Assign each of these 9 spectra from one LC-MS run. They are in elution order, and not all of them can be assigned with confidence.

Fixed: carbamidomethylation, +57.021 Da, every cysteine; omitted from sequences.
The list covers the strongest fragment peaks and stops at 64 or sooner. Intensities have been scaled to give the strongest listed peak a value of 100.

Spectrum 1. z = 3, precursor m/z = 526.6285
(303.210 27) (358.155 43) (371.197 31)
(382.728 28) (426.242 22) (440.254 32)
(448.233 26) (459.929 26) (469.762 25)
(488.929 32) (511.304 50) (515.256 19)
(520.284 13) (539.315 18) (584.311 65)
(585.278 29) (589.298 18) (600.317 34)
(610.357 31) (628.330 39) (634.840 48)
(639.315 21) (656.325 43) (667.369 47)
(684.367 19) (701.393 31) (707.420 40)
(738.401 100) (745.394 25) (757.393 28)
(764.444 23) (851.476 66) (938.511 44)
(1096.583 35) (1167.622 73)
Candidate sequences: {"IPTATSGVSGPVGGLHK": 0.90}
Theoretical neutral mass: 1576.8573 Da; Precursor error: +4.0 ppm; Bond coverage: 7 of 16; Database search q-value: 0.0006; Source protein: Trihelix transcription factor ASIL2 (ASIL2, Q9LJG8); Measured neutral mass: 1576.864 Da; Order taken from the database: I1-P2, T3-G7, G13-K17
Ions assigned: 851.476: y9, 511.304: y5, 707.420: y7, 628.330: b7, 610.357: y6, 382.728: y8++, 764.444: y8, 426.242: y9++, 684.367: y15++

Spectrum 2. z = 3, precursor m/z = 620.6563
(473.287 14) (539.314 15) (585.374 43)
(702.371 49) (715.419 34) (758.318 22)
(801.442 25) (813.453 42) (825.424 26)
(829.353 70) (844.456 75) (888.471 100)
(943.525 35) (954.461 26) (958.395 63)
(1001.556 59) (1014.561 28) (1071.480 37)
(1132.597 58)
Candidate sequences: {"VNTGQDIMISVYNIHR": 0.90}
Theoretical neutral mass: 1858.9360 Da; Precursor error: +6.0 ppm; Bond coverage: 5 of 15; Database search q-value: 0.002; Measured neutral mass: 1858.947 Da; Order taken from the database: V1-I7, Y12-R16
Ions assigned: 888.471: y7, 1001.556: y8, 1132.597: y9, 702.371: y5, 801.442: y6

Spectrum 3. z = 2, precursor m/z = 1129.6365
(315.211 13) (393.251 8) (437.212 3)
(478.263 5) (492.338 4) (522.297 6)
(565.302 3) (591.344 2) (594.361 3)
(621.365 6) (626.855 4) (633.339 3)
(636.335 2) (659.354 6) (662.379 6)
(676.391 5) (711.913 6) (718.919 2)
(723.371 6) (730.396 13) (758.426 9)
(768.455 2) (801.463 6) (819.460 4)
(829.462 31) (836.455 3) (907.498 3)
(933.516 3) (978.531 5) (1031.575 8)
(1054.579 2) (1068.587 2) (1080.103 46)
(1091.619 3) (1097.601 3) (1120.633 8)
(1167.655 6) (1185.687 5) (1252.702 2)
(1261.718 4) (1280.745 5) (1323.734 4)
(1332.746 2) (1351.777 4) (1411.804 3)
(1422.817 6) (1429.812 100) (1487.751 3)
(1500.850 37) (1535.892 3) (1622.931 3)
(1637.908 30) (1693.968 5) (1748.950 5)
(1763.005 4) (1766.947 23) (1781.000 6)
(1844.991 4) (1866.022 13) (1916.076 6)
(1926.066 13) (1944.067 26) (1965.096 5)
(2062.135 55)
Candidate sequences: {"VPPVVEHAPAGLIAALSASYPAK": 0.99}
Theoretical neutral mass: 2257.2471 Da; Precursor error: +5.0 ppm; Bond coverage: 20 of 22; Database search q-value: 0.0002; Measured neutral mass: 2257.258 Da; Order taken from the database: P21-K23
Ions assigned: 1429.812: y15, 2062.135: y21, 1080.103: y22++, 1500.850: y16, 829.462: b8, 1637.908: y17, 1944.067: b20, 1766.947: y18, 1926.066: b20-H2O, 1866.022: y19, 758.426: b7, 1120.633: p-H2O++, 393.251: b4, 1031.575: y21++, 1167.655: b12, 1781.000: b19, 621.365: b6, 711.913: b15++, 522.297: int. PPVVE, 1422.817: b15, 801.463: a8, 659.354: int. PPVVEH, 723.371: y7, 1916.076: a20, 1748.950: y18-H2O, 1280.745: b13, 676.391: b14++, 978.531: y10, 478.263: y4, 1693.968: b18, 1965.096: y20, 1763.005: b19-H2O, 1351.777: b14, 1261.718: y13, 819.460: y17++, 565.302: y5, 933.516: y19++, 1622.931: b17, 1535.892: b16, 633.339: int. PVVEHA, 907.498: y9, 1411.804: y15-H2O, 836.455: y8, 1091.619: y11, 768.455: b16++, 1054.579: b11, 636.335: y6, 1332.746: y14

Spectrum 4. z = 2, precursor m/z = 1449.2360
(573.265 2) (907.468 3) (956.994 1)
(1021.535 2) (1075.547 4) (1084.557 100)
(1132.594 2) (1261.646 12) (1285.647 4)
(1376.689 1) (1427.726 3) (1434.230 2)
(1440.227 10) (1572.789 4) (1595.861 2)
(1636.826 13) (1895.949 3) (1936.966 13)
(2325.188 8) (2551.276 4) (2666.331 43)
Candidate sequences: {"VVEVSTDPSAPSRPVDELFSVIPEDGR": 0.90}
Theoretical neutral mass: 2896.4454 Da; Precursor error: +4.1 ppm; Bond coverage: 10 of 26; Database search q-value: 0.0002; Measured neutral mass: 2896.457 Da; Order taken from the database: V1-E3, V4-D7, P8-A10, P11-R13, P14-V15, L18-I22, P23-E24, G26-R27
Ions assigned: 1084.557: y20++, 2666.331: b25, 1636.826: b16, 1261.646: y11, 1440.227: p-H2O++, 2325.188: b22, 1572.789: y14, 1285.647: y24++, 2551.276: b24, 1075.547: y20-H2O++, 1895.949: y17-NH3, 573.265: y5, 1132.594: y10, 956.994: y17++, 1376.689: y12

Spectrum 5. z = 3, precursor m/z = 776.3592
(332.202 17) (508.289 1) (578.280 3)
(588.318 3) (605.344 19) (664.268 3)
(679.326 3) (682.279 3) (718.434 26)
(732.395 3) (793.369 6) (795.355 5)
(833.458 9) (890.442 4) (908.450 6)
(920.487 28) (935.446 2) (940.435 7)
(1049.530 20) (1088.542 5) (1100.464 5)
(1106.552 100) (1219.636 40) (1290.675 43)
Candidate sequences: {"EEATHNLLFATCFNTWGGMK": 0.90}
Theoretical neutral mass: 2326.0511 Da; Precursor error: +2.0 ppm; Bond coverage: 8 of 19; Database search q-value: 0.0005; Measured neutral mass: 2326.056 Da; Order taken from the database: E1-N6, F9-T11, W16-K20
Ions assigned: 940.435: y8, 908.450: b8, 793.369: y7, 795.355: b7, 1100.464: y9, 890.442: b8-H2O, 578.280: y5, 664.268: b6-H2O, 682.279: b6, 679.326: y6

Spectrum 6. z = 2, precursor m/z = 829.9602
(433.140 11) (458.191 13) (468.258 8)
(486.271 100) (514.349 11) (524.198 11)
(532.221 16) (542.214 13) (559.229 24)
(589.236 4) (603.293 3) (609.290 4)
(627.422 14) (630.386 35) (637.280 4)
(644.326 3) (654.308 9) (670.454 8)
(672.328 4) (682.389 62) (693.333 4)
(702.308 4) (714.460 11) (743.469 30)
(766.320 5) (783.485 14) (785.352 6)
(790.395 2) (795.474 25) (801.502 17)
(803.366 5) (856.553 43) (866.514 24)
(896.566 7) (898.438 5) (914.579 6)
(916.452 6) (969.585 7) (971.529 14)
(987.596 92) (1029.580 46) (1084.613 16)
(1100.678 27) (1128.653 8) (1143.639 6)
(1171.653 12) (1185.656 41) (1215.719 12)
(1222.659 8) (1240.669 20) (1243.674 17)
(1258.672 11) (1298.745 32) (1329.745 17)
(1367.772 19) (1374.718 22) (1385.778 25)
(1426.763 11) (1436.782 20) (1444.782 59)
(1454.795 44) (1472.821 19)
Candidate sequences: unassigned
Measured neutral mass: 1657.906 Da

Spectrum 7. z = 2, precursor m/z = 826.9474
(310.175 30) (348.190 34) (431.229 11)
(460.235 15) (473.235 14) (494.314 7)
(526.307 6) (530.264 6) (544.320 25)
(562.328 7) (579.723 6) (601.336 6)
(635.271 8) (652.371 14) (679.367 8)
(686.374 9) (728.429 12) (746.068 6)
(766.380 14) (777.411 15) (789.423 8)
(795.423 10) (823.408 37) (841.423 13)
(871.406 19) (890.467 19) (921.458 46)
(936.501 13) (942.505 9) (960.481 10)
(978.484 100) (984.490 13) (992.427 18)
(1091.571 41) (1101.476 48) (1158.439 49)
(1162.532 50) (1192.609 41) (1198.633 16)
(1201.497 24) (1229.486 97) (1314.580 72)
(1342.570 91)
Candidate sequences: unidentified
Measured neutral mass: 1651.880 Da

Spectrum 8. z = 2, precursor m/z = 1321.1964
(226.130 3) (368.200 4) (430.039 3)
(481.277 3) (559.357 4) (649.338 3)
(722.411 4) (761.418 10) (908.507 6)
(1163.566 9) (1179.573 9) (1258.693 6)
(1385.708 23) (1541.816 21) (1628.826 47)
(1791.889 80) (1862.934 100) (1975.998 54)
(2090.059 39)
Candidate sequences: {"GGALGPVNIAYSGVYQWWYTIGLR": 0.90}
Theoretical neutral mass: 2640.3489 Da; Precursor error: +11.1 ppm; Bond coverage: 10 of 23; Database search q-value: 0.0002; Measured neutral mass: 2640.378 Da; Order taken from the database: G1-V7, G13-V14, Y15-W17, T20-R24
Ions assigned: 1862.934: y15, 1791.889: y14, 1975.998: y16, 1628.826: y13, 2090.059: y17, 1385.708: y10, 1541.816: y12, 908.507: y7, 559.357: y5, 722.411: y6, 649.338: b8-NH3

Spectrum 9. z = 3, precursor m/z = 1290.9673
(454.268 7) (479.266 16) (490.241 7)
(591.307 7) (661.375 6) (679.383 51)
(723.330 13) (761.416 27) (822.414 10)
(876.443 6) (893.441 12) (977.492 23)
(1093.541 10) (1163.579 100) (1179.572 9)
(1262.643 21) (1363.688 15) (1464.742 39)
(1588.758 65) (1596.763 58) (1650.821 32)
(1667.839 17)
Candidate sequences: unidentified
Measured neutral mass: 3869.880 Da

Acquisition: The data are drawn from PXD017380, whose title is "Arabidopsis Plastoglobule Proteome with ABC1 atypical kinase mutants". Origin (species): Arabidopsis thaliana. Recorded for this sample: strain: Col-0; time: 2.5 weeks growth; medium: soil, 16 hour photoperiod. Digest: trypsin. What were the spectra measured on? Q Exactive.